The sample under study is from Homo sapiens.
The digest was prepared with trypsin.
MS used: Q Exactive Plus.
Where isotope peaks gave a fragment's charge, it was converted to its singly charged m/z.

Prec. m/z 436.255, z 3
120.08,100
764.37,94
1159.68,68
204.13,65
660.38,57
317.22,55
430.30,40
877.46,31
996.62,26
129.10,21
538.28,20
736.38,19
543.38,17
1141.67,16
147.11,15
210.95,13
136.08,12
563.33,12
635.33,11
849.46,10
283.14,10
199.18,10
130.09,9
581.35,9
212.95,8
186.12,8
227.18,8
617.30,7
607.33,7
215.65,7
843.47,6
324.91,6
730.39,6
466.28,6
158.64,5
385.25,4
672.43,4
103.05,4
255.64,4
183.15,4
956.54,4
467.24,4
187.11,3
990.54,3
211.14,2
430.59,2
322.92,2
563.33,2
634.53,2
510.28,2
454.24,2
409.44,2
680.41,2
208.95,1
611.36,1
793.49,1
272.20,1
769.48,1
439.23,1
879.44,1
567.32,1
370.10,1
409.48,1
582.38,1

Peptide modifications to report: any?
No modifications to list.

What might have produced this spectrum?
FYRAPEIIIGK, 99%

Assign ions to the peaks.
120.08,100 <immonium F>
764.37,94 <b6>
1159.68,68 <y10>
204.13,65 <y2>
660.38,57 <unknown>
317.22,55 <y3>
430.30,40 <y4>
877.46,31 <b7>
996.62,26 <y9>
129.10,21 <y1-H2O>
538.28,20 <b4>
736.38,19 <a6>
543.38,17 <y5>
1141.67,16 <y10-H2O>
147.11,15 <y1>
210.95,13 <unknown>
136.08,12 <immonium Y>
563.33,12 <unknown>
635.33,11 <b5>
849.46,10 <a7>
283.14,10 <a2>
199.18,10 <internal-II-CO>
130.09,9 <y1-NH3>
581.35,9 <unknown>
212.95,8 <unknown>
186.12,8 <y2-H2O>
227.18,8 <internal-II>
617.30,7 <unknown>
607.33,7 <a5>
215.65,7 <y4++>
843.47,6 <unknown>
324.91,6 <unknown>
730.39,6 <unknown>
466.28,6 <unknown>
158.64,5 <unknown>
385.25,4 <y7++>
672.43,4 <y6>
103.05,4 <unknown>
255.64,4 <unknown>
183.15,4 <unknown>
956.54,4 <unknown>
467.24,4 <b3>
187.11,3 <y2-NH3>
990.54,3 <b8>
211.14,2 <unknown>
430.59,2 <unknown>
322.92,2 <unknown>
563.33,2 <unknown>
634.53,2 <unknown>
510.28,2 <a4>
454.24,2 <internal-RAPE>
409.44,2 <unknown>
680.41,2 <unknown>
208.95,1 <unknown>
611.36,1 <unknown>
793.49,1 <unknown>
272.20,1 <y5++>
769.48,1 <y7>
439.23,1 <b7++>
879.44,1 <unknown>
567.32,1 <unknown>
370.10,1 <unknown>
409.48,1 <unknown>
582.38,1 <unknown>

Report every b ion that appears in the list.
b3, b4, b5, b6, b7 and b8.

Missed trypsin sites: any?
n = 1; after R3.